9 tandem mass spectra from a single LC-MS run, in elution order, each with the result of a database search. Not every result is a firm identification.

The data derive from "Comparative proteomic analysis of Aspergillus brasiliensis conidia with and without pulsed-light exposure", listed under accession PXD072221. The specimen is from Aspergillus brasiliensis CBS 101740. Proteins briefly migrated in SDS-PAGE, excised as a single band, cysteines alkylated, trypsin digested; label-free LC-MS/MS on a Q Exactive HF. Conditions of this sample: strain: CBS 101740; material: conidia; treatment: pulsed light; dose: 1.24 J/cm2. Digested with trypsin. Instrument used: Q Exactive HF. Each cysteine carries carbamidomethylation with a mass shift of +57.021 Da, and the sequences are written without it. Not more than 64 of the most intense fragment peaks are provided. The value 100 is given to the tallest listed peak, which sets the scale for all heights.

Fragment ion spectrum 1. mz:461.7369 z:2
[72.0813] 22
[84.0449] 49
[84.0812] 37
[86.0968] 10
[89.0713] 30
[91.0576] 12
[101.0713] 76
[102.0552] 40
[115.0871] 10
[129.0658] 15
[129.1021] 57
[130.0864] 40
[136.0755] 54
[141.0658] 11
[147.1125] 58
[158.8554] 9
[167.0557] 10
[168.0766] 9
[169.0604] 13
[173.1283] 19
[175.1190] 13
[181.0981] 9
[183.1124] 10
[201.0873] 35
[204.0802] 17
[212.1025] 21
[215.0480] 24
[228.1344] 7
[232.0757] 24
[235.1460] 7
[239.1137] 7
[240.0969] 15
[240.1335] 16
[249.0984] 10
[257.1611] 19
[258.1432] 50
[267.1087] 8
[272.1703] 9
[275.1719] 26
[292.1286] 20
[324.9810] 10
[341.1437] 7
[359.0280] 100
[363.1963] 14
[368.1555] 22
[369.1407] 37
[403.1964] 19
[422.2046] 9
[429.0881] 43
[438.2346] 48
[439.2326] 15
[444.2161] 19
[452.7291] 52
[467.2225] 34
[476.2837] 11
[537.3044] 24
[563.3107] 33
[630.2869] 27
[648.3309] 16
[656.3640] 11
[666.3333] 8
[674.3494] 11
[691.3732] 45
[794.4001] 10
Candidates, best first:
1. QGAEVYQK (prob. 99%)
Mods: none | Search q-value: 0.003 | From protein: Enolase (ASPBRDRAFT_129036, A0A1L9UGE4)
What each peak is:
[72.0813] 22 (Imm-V)
[84.0449] 49 (Imm-E-H2O)
[84.0812] 37 (Imm-K-NH3)
[86.0968] 10 (?)
[89.0713] 30 (?)
[91.0576] 12 (?)
[101.0713] 76 (a1)
[102.0552] 40 (Imm-E)
[115.0871] 10 (?)
[129.0658] 15 (int(GA))
[129.1021] 57 (y1-H2O)
[130.0864] 40 (y1-NH3)
[136.0755] 54 (Imm-Y)
[141.0658] 11 (?)
[147.1125] 58 (y1)
[158.8554] 9 (?)
[167.0557] 10 (?)
[168.0766] 9 (b2-H2O)
[169.0604] 13 (b2-NH3)
[173.1283] 19 (?)
[175.1190] 13 (?)
[181.0981] 9 (?)
[183.1124] 10 (?)
[201.0873] 35 (int(AE))
[204.0802] 17 (?)
[212.1025] 21 (?)
[215.0480] 24 (?)
[228.1344] 7 (?)
[232.0757] 24 (?)
[235.1460] 7 (?)
[239.1137] 7 (b3-H2O)
[240.0969] 15 (b3-NH3)
[240.1335] 16 (?)
[249.0984] 10 (?)
[257.1611] 19 (y2-H2O)
[258.1432] 50 (y2-NH3)
[267.1087] 8 (?)
[272.1703] 9 (?)
[275.1719] 26 (y2)
[292.1286] 20 (int(YQ))
[324.9810] 10 (?)
[341.1437] 7 (?)
[359.0280] 100 (?)
[363.1963] 14 (?)
[368.1555] 22 (b4-H2O)
[369.1407] 37 (b4-NH3)
[403.1964] 19 (?)
[422.2046] 9 (?)
[429.0881] 43 (?)
[438.2346] 48 (y3)
[439.2326] 15 (?)
[444.2161] 19 (?)
[452.7291] 52 (prec-H2O²⁺)
[467.2225] 34 (b5-H2O)
[476.2837] 11 (?)
[537.3044] 24 (y4)
[563.3107] 33 (?)
[630.2869] 27 (b6-H2O)
[648.3309] 16 (y5-H2O)
[656.3640] 11 (?)
[666.3333] 8 (y5)
[674.3494] 11 (?)
[691.3732] 45 (?)
[794.4001] 10 (y7)
Probably co-isolated: ACQSLTSR/2 at m/z 461.72, with 175.1190 = y1 | 232.0757 = b2 | 363.1963 = y3 | 476.2837 = y4 | 563.3107 = y5 | 691.3732 = y6

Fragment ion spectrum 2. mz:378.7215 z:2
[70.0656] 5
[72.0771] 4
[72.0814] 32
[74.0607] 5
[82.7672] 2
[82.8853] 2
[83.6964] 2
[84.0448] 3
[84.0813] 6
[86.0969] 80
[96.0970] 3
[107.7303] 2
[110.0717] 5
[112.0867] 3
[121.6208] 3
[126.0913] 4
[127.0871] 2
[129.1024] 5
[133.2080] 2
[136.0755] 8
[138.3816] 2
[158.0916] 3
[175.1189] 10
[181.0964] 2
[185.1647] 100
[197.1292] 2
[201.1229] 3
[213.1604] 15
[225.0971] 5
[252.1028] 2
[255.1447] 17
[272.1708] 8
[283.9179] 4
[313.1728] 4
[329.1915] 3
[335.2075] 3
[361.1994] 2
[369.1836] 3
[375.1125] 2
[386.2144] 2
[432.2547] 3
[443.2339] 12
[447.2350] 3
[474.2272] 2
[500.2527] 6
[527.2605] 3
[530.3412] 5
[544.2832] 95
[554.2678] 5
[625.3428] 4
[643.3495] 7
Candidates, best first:
1. LVTGNPR (prob. 99%)
Mods: none | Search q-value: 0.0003 | From protein: DUF6987 domain-containing protein (ASPBRDRAFT_130294, A0A1L9UDQ2)
What each peak is:
[70.0656] 5 (Imm-P)
[72.0771] 4 (?)
[72.0814] 32 (Imm-V)
[74.0607] 5 (Imm-T)
[82.7672] 2 (?)
[82.8853] 2 (?)
[83.6964] 2 (?)
[84.0448] 3 (?)
[84.0813] 6 (?)
[86.0969] 80 (Imm-L/I)
[96.0970] 3 (?)
[107.7303] 2 (?)
[110.0717] 5 (?)
[112.0867] 3 (Imm-R-NH3)
[121.6208] 3 (?)
[126.0913] 4 (?)
[127.0871] 2 (?)
[129.1024] 5 (?)
[133.2080] 2 (?)
[136.0755] 8 (?)
[138.3816] 2 (?)
[158.0916] 3 (y1-NH3)
[175.1189] 10 (y1)
[181.0964] 2 (?)
[185.1647] 100 (a2)
[197.1292] 2 (?)
[201.1229] 3 (int(VT))
[213.1604] 15 (b2)
[225.0971] 5 (?)
[252.1028] 2 (?)
[255.1447] 17 (y2-NH3)
[272.1708] 8 (y2)
[283.9179] 4 (?)
[313.1728] 4 (y6-H2O²⁺)
[329.1915] 3 (?)
[335.2075] 3 (?)
[361.1994] 2 (?)
[369.1836] 3 (y3-NH3)
[375.1125] 2 (?)
[386.2144] 2 (y3)
[432.2547] 3 (?)
[443.2339] 12 (y4)
[447.2350] 3 (?)
[474.2272] 2 (?)
[500.2527] 6 (?)
[527.2605] 3 (y5-NH3)
[530.3412] 5 (?)
[544.2832] 95 (y5)
[554.2678] 5 (?)
[625.3428] 4 (y6-H2O)
[643.3495] 7 (y6)

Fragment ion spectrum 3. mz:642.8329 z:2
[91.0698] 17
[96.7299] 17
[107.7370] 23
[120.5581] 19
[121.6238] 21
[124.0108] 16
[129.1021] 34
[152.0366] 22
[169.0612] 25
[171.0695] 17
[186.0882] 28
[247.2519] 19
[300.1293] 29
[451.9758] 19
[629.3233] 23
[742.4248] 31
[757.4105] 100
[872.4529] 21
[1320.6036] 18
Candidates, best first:
1. GQNLDPEEVRK (prob. 90%)
Mods: none | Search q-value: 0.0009 | From protein: Xylulose 5-phosphate/Fructose 6-phosphate phosphoketolase N-terminal domain-containing protein (ASPBRDRAFT_137379, A0A1L9U589)
What each peak is:
[91.0698] 17 (?)
[96.7299] 17 (?)
[107.7370] 23 (?)
[120.5581] 19 (?)
[121.6238] 21 (?)
[124.0108] 16 (?)
[129.1021] 34 (y1-H2O)
[152.0366] 22 (?)
[169.0612] 25 (b2-NH3)
[171.0695] 17 (?)
[186.0882] 28 (b2)
[247.2519] 19 (?)
[300.1293] 29 (b3)
[451.9758] 19 (?)
[629.3233] 23 (?)
[742.4248] 31 (?)
[757.4105] 100 (y6)
[872.4529] 21 (y7)
[1320.6036] 18 (?)

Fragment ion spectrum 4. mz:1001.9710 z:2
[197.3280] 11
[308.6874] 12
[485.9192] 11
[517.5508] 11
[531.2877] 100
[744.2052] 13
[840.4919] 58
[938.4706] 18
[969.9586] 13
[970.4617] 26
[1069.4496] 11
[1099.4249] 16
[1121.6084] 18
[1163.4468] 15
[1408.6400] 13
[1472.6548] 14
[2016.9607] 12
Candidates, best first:
1. STMTEM(ox)GQSGHPLVPGTTR (prob. 35%)
2. STM(ox)TEMGQSGHPLVPGTTR (prob. 25%)
What each peak is under the best match:
[197.3280] 11 (?)
[308.6874] 12 (?)
[485.9192] 11 (?)
[517.5508] 11 (?)
[531.2877] 100 (y5)
[744.2052] 13 (?)
[840.4919] 58 (y8)
[938.4706] 18 (?)
[969.9586] 13 (?)
[970.4617] 26 (?)
[1069.4496] 11 (?)
[1099.4249] 16 (?)
[1121.6084] 18 (y11)
[1163.4468] 15 (b11)
[1408.6400] 13 (?)
[1472.6548] 14 (b14)
[2016.9607] 12 (?)

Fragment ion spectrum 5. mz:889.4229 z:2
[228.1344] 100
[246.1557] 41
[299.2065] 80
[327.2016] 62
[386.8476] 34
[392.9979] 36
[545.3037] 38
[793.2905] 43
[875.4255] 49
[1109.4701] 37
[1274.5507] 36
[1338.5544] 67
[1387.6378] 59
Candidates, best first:
1. VAGVIDNSM(ox)TNDEAVAR (prob. 90%)
Mods: oxidation on M9 | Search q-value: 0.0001 | From protein: Ca3427-like PBP 2 domain-containing protein (ASPBRDRAFT_57050, A0A1L9UCF9)
What each peak is:
[228.1344] 100 (b3)
[246.1557] 41 (y2)
[299.2065] 80 (a4)
[327.2016] 62 (b4)
[386.8476] 34 (?)
[392.9979] 36 (?)
[545.3037] 38 (y5)
[793.2905] 43 (?)
[875.4255] 49 (y8)
[1109.4701] 37 (?)
[1274.5507] 36 (y12-CH4SO)
[1338.5544] 67 (y12)
[1387.6378] 59 (y13-CH4SO)

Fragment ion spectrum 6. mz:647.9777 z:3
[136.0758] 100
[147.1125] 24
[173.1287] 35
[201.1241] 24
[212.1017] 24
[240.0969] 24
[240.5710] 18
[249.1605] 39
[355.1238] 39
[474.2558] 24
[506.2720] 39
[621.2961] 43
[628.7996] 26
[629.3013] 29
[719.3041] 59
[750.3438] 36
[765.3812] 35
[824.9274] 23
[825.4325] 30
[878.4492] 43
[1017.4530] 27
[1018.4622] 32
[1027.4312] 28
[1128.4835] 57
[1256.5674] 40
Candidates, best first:
1. EQDISIKTNYEDYAPR (prob. 90%)
Mods: none | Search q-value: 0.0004 | From protein: Multicopper oxidase (ASPBRDRAFT_197903, A0A1L9UEW8)
What each peak is:
[136.0758] 100 (Imm-Y)
[147.1125] 24 (?)
[173.1287] 35 (int(IS-CO))
[201.1241] 24 (int(IS))
[212.1017] 24 (?)
[240.0969] 24 (b2-H2O)
[240.5710] 18 (?)
[249.1605] 39 (?)
[355.1238] 39 (b3-H2O)
[474.2558] 24 (?)
[506.2720] 39 (y4)
[621.2961] 43 (y5)
[628.7996] 26 (y10²⁺)
[629.3013] 29 (y10²⁺ isotope)
[719.3041] 59 (?)
[750.3438] 36 (y6)
[765.3812] 35 (?)
[824.9274] 23 (?)
[825.4325] 30 (?)
[878.4492] 43 (?)
[1017.4530] 27 (?)
[1018.4622] 32 (?)
[1027.4312] 28 (y8)
[1128.4835] 57 (y9)
[1256.5674] 40 (y10)

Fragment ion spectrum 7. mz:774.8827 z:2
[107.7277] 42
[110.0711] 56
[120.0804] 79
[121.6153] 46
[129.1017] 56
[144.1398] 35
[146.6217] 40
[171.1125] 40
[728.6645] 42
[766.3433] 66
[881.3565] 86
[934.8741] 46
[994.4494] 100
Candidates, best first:
1. IGAAEIIDFDEAER (prob. 90%)
Mods: none | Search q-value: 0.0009 | From protein: Arf-GAP domain-containing protein (ASPBRDRAFT_55096, A0A1L9UJH8)
What each peak is:
[107.7277] 42 (?)
[110.0711] 56 (?)
[120.0804] 79 (Imm-F)
[121.6153] 46 (?)
[129.1017] 56 (?)
[144.1398] 35 (?)
[146.6217] 40 (?)
[171.1125] 40 (b2)
[728.6645] 42 (?)
[766.3433] 66 (y6)
[881.3565] 86 (y7)
[934.8741] 46 (?)
[994.4494] 100 (y8)

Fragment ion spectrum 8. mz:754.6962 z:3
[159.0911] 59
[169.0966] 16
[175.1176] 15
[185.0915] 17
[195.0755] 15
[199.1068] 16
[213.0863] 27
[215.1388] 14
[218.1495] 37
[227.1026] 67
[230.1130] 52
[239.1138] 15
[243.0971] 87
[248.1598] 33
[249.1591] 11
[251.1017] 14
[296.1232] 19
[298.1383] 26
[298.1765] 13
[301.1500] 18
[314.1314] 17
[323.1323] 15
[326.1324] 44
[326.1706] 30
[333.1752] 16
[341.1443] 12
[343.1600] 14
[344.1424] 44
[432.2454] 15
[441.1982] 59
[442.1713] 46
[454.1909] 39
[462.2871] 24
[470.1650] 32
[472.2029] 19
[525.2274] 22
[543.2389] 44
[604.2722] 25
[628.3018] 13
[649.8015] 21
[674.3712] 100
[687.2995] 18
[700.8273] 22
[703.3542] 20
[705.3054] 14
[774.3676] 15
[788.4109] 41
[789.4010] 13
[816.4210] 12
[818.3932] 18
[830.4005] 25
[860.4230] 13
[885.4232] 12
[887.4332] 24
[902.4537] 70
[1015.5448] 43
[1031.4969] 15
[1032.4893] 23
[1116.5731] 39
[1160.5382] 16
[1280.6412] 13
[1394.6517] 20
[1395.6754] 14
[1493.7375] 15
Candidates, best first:
1. (ac)-AETQAPEVDYTLNNPDTLTK (prob. 99%)
Mods: acetylation on the N-terminus | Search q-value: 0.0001 | From protein: Peptidase M24 domain-containing protein (ASPBRDRAFT_210969, A0A1L9U6A5)
What each peak is:
[159.0911] 59 (?)
[169.0966] 16 (int(AP))
[175.1176] 15 (?)
[185.0915] 17 (int(PD-CO))
[195.0755] 15 (?)
[199.1068] 16 (int(PE-CO))
[213.0863] 27 (int(PD))
[215.1388] 14 (int(TL))
[218.1495] 37 (?)
[227.1026] 67 (int(PE))
[230.1130] 52 (int(TQ))
[239.1138] 15 (?)
[243.0971] 87 (b2)
[248.1598] 33 (y2)
[249.1591] 11 (?)
[251.1017] 14 (?)
[296.1232] 19 (int(PDT-H2O))
[298.1383] 26 (int(APE))
[298.1765] 13 (?)
[301.1500] 18 (int(TQA))
[314.1314] 17 (int(PDT))
[323.1323] 15 (?)
[326.1324] 44 (b3-H2O)
[326.1706] 30 (int(PEV))
[333.1752] 16 (?)
[341.1443] 12 (?)
[343.1600] 14 (?)
[344.1424] 44 (b3)
[432.2454] 15 (?)
[441.1982] 59 (int(PEVD))
[442.1713] 46 (?)
[454.1909] 39 (b4-H2O)
[462.2871] 24 (y4)
[470.1650] 32 (?)
[472.2029] 19 (b4)
[525.2274] 22 (b5-H2O)
[543.2389] 44 (b5)
[604.2722] 25 (?)
[628.3018] 13 (?)
[649.8015] 21 (?)
[674.3712] 100 (y6)
[687.2995] 18 (?)
[700.8273] 22 (?)
[703.3542] 20 (?)
[705.3054] 14 (int(PEVDYT))
[774.3676] 15 (?)
[788.4109] 41 (y7)
[789.4010] 13 (?)
[816.4210] 12 (?)
[818.3932] 18 (?)
[830.4005] 25 (?)
[860.4230] 13 (y15²⁺)
[885.4232] 12 (y8-NH3)
[887.4332] 24 (y16-NH3²⁺)
[902.4537] 70 (y8)
[1015.5448] 43 (y9)
[1031.4969] 15 (?)
[1032.4893] 23 (?)
[1116.5731] 39 (y10)
[1160.5382] 16 (?)
[1280.6412] 13 (?)
[1394.6517] 20 (?)
[1395.6754] 14 (?)
[1493.7375] 15 (y13)
Probably co-isolated: EGDWILFTHEGGVDVGDVDAK/3 at m/z 753.69, with 218.1495 = y2 | 333.1752 = y3 | 432.2454 = y4 | 1031.4969 = y11 | 1160.5382 = y12

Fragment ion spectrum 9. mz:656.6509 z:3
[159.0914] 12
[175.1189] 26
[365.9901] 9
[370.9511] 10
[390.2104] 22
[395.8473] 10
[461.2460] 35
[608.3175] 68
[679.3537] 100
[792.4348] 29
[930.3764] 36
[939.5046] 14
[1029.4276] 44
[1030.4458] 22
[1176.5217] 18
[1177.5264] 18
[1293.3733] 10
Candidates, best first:
1. FSDGHWEAVFLAFASQR (prob. 99%)
Mods: none | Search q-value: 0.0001 | From protein: Uncharacterized protein (ASPBRDRAFT_113811, A0A1L9V2W0)
What each peak is:
[159.0914] 12 (Imm-W)
[175.1189] 26 (y1)
[365.9901] 9 (?)
[370.9511] 10 (?)
[390.2104] 22 (y3)
[395.8473] 10 (?)
[461.2460] 35 (y4)
[608.3175] 68 (y5)
[679.3537] 100 (y6)
[792.4348] 29 (y7)
[930.3764] 36 (b8)
[939.5046] 14 (y8)
[1029.4276] 44 (?)
[1030.4458] 22 (?)
[1176.5217] 18 (b10)
[1177.5264] 18 (b10 isotope)
[1293.3733] 10 (?)